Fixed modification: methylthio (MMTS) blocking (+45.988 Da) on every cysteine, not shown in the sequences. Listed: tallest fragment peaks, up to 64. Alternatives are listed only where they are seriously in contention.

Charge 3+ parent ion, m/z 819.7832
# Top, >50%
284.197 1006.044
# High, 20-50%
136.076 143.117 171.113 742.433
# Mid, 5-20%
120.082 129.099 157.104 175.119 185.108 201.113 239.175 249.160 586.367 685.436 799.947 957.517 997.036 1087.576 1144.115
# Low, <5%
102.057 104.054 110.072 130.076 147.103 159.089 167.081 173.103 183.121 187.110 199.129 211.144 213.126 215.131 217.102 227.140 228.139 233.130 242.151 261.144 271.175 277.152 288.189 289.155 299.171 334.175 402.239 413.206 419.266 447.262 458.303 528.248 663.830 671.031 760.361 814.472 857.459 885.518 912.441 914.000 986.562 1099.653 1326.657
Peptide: GILYPSIDDIRDITAEVGAAVLR
P(correct): 99%
Calculated mass: 2456.3275 Da
Mass error: +0.1 ppm
Share of listed intensity explained: 73%
Backbone bonds with an ion: 17 of 22
Observed mass: 2456.328 Da
Peak labels: 1006.044 -> y19^2+, 284.197 -> b3, 171.113 -> b2, 143.117 -> a2, 742.433 -> y14^2+, 136.076 -> immonium Y, 1087.576 -> b10, 586.367 -> y6, 175.119 -> y1, 249.160 -> internal LY-CO, 957.517 -> y18^2+, 799.947 -> y15^2+, 685.436 -> y7, 1144.115 -> y21^2+, 997.036 -> y19-H2O^2+, 857.459 -> y16^2+, 419.266 -> a4, 914.000 -> y17^2+, 885.518 -> y9, 986.562 -> y10, 814.472 -> y8, 271.175 -> y2-NH3, 277.152 -> internal LY, 242.151 -> internal AAV, 447.262 -> b4, 458.303 -> y4, 299.171 -> internal VGAA, 413.206 -> internal PSID, 1099.653 -> y11

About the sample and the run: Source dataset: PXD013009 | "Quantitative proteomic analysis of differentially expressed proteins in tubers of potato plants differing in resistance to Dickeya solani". The sample was sourced from Solanum tuberosum. The sample: material: tuber tissue. Digestion protease: trypsin. The spectra were recorded on Q Exactive.